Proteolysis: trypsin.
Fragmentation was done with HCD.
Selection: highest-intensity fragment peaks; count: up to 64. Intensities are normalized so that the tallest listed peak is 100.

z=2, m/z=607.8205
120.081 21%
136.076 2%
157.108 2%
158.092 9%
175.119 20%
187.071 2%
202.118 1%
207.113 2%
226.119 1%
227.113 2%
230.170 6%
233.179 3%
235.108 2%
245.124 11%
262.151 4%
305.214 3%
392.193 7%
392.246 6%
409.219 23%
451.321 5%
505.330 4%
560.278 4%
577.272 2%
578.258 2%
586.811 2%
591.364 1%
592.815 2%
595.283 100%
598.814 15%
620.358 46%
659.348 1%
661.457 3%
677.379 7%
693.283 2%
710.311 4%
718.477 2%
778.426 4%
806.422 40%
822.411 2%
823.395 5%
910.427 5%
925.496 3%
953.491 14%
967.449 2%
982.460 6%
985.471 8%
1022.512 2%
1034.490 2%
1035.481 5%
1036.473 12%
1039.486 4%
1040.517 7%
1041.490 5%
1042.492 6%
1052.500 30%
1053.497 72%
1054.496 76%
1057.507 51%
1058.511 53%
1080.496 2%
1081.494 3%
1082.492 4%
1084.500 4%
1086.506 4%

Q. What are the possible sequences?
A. [TMTpro]-SLDGEFSR
Estimated probability: 99%

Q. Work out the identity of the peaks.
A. y(1) (175.119), y(2) (262.151), y(3) (409.219), y(5) (595.283), y(6) (710.311), y(7) (823.395), b(1) (392.246), b(2) (505.330), b(3) (620.358), b(4) (677.379), b(5) (806.422), b(6) (953.491), b(7) (1040.517), y(1)-H2O (157.108), y(1)-NH3 (158.092), y(2)-NH3 (245.124), y(3)-NH3 (392.193), y(5)-H2O (577.272), y(5)-NH3 (578.258), y(6)-NH3 (693.283), b(7)-H2O (1022.512), a(5) (778.426), a(6) (925.496), p-H2O(2+) (598.814), internal GE (187.071), internal FS-CO (207.113), internal FS (235.108), immonium F (120.081), cleaved tag (305.214)

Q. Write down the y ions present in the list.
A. y1, y2, y3, y5, y6 and y7.

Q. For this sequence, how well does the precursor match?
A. We calculate m/z 607.8205, so the error is +0.1 ppm.